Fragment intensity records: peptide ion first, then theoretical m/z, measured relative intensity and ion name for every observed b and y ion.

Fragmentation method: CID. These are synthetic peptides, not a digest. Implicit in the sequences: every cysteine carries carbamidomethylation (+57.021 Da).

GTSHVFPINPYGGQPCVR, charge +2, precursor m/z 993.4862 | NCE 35
383.167/20 (b4)
482.236/190 (b5)
531.271/130 (y4)
629.304/330 (b6)
630.811/60 (y11 2+)
659.329/10 (y5)
679.338/20 (y12 2+)
716.351/40 (y6)
726.357/10 (b7)
752.872/40 (y13 2+)
773.372/70 (y7)
839.441/120 (b8)
870.936/120 (y15 2+)
906.430/30 (b17 2+)
914.452/50 (y16 2+)
936.436/60 (y8)
953.484/310 (b9)
964.975/20 (y17 2+)
1033.488/330 (y9)
1147.531/190 (y10)
1213.600/50 (b11)
1260.615/30 (y11)
1270.621/30 (b12)
1327.643/20 (b13)
1357.668/999 (y12)
1455.702/130 (b14)
1504.737/500 (y13)
1603.805/60 (y14)
1811.853/20 (b17)

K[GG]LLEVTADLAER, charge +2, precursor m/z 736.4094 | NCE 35
304.162/100 (y2)
356.229/709 (b2)
375.199/260 (y3)
388.201/130 (y7 2+)
399.740/60 (b6 2+)
435.258/100 (b7 2+)
437.735/50 (y8 2+)
469.313/999 (b3)
488.283/519 (y4)
492.772/40 (b8 2+)
502.256/170 (y9 2+)
549.314/170 (b9 2+)
584.832/160 (b10 2+)
598.356/859 (b4)
603.310/410 (y5)
615.340/370 (y11 2+)
649.354/160 (b11 2+)
674.347/619 (y6)
697.424/809 (b5)
775.394/999 (y7)
798.472/410 (b6)
869.509/210 (b7)
874.463/819 (y8)
984.536/180 (b8)
1003.505/819 (y9)
1097.620/60 (b9)
1116.589/739 (y10)
1168.657/70 (b10)
1229.674/90 (y11)
1297.700/30 (b11)

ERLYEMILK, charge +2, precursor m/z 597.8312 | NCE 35
260.197/285 (y2)
286.151/31 (b2)
373.281/82 (y3)
399.235/20 (b3)
411.694/41 (b6 2+)
455.259/10 (y7 2+)
468.236/61 (b7 2+)
504.321/316 (y4)
524.778/31 (b8 2+)
533.310/856 (y8 2+)
562.298/61 (b4)
633.364/51 (y5)
691.341/377 (b5)
796.427/61 (y6)
822.381/459 (b6)
909.511/122 (y7)
935.466/999 (b7)
1048.550/734 (b8)
1065.613/20 (y8)

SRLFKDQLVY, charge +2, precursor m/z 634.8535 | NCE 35
244.140/170 (b2)
281.150/50 (y2)
357.224/180 (b3)
374.211/80 (b6 2+)
383.211/30 (y6 2+)
438.240/80 (b7 2+)
456.745/20 (y7 2+)
494.782/140 (b8 2+)
504.293/669 (b4)
513.287/40 (y8 2+)
522.292/350 (y4)
544.317/999 (b9 2+)
747.415/250 (b6)
765.414/30 (y6)
875.473/120 (b7)
988.557/120 (b8)
1025.567/20 (y8)
1087.626/30 (b9)